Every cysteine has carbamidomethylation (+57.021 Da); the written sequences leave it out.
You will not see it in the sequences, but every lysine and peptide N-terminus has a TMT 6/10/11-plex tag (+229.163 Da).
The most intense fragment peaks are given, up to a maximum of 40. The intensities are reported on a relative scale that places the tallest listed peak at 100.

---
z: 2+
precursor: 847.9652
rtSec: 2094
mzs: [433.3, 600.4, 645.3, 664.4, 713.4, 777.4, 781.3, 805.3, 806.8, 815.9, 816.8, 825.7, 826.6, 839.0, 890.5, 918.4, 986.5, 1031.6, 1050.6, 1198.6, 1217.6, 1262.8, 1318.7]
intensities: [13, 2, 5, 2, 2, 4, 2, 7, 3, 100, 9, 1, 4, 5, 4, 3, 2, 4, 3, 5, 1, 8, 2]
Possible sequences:
#1 M(+15.99)TSVLICPDGK, confident
Formula: C67[13C]8H129N15[15N]2O22S2
Theoretical neutral mass: 1693.9149 Da
Intensity explained: 30%
Taxon: Mus musculus
Observed mass: 1693.916 Da
Peptide ends: one end was not made by the enzyme
Fragment ions:
433.3 y2
645.3 y4
805.3 y5
918.4 y6
1031.6 y7
1217.6 y9
1318.7 y10
777.4 b5
890.5 b6
1050.6 b7
1262.8 b9
839.0 precursor-H2O²⁺

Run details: The biological source of the sample is Mus musculus. Peptides were generated by digestion with trypsin. Instrument and fragmentation method: Orbitrap Fusion Lumos, CID. Fragment tolerance: 0.5 m/z.